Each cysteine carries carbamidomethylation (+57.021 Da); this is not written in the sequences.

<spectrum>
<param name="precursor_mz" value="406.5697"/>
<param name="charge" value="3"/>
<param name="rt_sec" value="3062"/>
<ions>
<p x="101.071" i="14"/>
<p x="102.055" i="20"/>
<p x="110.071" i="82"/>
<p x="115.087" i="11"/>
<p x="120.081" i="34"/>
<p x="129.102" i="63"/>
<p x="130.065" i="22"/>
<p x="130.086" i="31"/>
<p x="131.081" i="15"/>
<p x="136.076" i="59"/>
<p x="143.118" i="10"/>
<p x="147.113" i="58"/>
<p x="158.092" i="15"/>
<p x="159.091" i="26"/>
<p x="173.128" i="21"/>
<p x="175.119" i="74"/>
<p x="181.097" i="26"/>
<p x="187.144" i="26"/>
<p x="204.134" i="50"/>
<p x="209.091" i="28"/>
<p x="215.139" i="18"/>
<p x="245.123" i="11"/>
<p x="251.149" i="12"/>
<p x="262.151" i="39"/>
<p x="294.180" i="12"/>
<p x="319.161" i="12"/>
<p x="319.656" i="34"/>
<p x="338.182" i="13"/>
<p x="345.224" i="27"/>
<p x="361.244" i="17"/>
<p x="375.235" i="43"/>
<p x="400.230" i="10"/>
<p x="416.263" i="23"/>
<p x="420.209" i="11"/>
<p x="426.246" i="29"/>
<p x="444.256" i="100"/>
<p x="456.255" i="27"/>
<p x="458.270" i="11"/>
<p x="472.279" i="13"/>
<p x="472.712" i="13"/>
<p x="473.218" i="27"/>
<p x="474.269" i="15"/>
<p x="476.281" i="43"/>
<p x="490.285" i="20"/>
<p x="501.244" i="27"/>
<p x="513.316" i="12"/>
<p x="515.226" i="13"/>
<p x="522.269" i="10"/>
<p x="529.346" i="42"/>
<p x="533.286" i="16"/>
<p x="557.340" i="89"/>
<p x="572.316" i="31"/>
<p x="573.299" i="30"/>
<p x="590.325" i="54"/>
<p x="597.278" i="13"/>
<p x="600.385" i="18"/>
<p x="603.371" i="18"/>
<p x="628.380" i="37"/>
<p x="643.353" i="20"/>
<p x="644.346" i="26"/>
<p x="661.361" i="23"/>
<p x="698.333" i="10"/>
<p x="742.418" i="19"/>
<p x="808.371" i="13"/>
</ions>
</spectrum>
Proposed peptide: RVSTLANTLSR
Reliability: confident, 99%
Molecular formula: C50H92N18O17 | Calculated monoisotopic mass: 1216.6888 Da | Precursor error: -1.2 ppm | Matched intensity: 46% | Protein: Perilipin-1 (Plin1, Q8CGN5) | Species: Mus musculus | Precursor neutral mass: 1216.687 Da | Order not shown by the fragments: R1-T4
Interpreted peaks: {"b2-NH3++": 120.081, "y1-NH3": 158.092, "y1": 175.119, "int(TL-CO)": 187.144, "int(TL)": 215.139, "y2-NH3": 245.123, "y2": 262.151, "y3": 375.235, "a4": 416.263, "b4-H2O": 426.246, "b4": 444.256, "y4-H2O": 458.270, "y4": 476.281, "a5": 529.346, "b5": 557.340, "y5-H2O": 572.316, "y5-NH3": 573.299, "y5": 590.325, "a6": 600.385, "b6": 628.380, "y6-H2O": 643.353, "y6": 661.361, "b7": 742.418}

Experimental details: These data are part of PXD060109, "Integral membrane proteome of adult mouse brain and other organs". The sample material stems from Mus musculus. Conditions of this sample: genotype: wild type; material: bladder; extract: integral membrane fraction (carbonate-extracted); time: adult. Proteins were digested with trypsin.